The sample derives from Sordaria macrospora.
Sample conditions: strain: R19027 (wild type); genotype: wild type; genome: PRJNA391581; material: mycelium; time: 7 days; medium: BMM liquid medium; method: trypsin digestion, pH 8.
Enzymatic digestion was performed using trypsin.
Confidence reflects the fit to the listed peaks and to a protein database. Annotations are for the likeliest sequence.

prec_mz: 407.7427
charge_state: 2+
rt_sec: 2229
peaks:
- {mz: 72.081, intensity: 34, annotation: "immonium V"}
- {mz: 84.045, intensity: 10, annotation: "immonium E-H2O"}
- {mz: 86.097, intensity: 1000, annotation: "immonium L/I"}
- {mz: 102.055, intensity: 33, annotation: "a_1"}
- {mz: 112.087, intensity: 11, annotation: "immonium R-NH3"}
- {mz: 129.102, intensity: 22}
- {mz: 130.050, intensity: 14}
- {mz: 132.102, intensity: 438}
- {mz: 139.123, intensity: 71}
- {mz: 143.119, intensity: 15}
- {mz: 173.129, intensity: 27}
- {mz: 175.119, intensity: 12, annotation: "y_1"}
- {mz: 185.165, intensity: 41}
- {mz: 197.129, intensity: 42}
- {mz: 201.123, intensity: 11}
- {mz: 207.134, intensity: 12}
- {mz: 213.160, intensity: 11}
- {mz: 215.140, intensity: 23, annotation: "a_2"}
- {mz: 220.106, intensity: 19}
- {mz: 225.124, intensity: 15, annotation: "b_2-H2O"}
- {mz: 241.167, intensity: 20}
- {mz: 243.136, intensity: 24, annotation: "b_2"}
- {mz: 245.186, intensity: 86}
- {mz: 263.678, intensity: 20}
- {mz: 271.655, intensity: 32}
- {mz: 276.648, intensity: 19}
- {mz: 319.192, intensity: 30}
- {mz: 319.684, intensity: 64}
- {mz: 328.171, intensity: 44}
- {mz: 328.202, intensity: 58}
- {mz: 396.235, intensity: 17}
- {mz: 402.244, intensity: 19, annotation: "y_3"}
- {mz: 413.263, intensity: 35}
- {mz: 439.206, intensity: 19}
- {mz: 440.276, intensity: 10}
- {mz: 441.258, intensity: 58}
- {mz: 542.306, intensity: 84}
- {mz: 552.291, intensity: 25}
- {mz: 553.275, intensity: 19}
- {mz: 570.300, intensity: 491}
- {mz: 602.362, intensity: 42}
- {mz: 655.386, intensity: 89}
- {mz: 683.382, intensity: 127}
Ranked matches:
* ELGIQVR, probability 65%
Observed mass: 813.471 Da